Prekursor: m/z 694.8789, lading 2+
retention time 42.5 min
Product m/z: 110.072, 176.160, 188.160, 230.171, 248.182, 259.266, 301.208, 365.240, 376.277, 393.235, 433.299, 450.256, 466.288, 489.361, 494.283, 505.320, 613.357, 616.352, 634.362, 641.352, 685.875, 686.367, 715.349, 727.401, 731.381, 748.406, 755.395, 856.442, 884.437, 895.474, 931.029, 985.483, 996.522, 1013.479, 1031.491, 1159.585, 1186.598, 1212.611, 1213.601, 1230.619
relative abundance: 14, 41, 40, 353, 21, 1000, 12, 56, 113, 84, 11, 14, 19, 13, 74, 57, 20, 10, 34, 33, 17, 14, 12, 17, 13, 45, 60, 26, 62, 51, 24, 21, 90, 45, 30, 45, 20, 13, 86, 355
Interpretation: [TMT6plex]-YTFNEEK[TMT6plex] [99%]
Monoisotopic mass: 1387.7389 Da
Explained intensity: 43%
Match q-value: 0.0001
Source protein: 5-dehydro-2-deoxygluconokinase (iolC, P42414)
Position in protein: 3-9
Ions assigned:
y1 376.277
y2 505.320
y3 634.362
y4 748.406
y5 895.474
y6 996.522
b1 393.235
b2 494.283
b3 641.352
b4 755.395
b5 884.437
b6 1013.479
y3-H2O 616.352
y4-NH3 731.381
a1 365.240
a2 466.288
a3 613.357
a4 727.401
a5 856.442
a6 985.483
precursor-H2O++ 685.875
precursor-NH3++ 686.367
intact tag 230.171

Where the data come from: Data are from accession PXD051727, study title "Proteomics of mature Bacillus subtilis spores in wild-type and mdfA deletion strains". Organism(s): Bacillus subtilis PY79. Conditions of this sample: strain: PY79; material: mature spores; extract: high pH reversed-phase peptide fraction; fraction: 3. The protein sample was treated with trypsin for digestion. The data come from Orbitrap Fusion.